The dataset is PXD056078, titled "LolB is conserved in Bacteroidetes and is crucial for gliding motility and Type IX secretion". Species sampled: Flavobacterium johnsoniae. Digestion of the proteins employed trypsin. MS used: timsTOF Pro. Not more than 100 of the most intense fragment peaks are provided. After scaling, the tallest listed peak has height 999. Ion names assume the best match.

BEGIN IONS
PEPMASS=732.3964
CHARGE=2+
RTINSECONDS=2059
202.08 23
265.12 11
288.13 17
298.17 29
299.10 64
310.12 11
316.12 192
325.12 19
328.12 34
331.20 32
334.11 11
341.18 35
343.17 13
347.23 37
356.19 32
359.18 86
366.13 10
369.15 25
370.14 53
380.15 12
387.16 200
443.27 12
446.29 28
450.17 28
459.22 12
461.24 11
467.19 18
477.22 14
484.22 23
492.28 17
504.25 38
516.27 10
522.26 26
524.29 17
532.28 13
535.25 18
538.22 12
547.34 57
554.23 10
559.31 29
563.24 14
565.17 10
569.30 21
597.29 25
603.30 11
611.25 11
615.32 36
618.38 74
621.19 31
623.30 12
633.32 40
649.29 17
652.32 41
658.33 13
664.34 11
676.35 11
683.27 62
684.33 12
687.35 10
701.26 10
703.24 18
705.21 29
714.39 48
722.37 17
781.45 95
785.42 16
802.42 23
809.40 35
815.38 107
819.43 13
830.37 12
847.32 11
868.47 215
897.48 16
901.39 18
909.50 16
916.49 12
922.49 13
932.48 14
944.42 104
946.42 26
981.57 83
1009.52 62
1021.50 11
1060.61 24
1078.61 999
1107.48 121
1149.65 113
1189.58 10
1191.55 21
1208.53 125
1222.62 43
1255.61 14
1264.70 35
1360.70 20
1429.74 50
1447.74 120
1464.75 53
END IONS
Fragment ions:
- 331.20: y3
- 356.19: b3
- 524.29: b5-H2O
- 559.31: y5
- 603.30: y11-NH3(2+)
- 722.37: y6
- 809.40: y7
- 922.49: y8
- 1009.52: y9
- 1222.62: y11
Rank 1: IQNVSLSYDLPSK
Confidence: 0.90
Modifications: none
Elemental formula: C65H106N16O22
Theoretical neutral mass: 1462.7668 Da
Precursor error: +7.8 ppm
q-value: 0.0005
Probably co-isolated: SNNAPISYATVSIK [z=2] - b2 202.08, b3 316.12, y3 347.23, b4 387.16, y4 446.29, y5 547.34, y6 618.38, b7 684.33, y7 781.45, y8 868.47, y9 981.57, y10 1078.61, y11 1149.65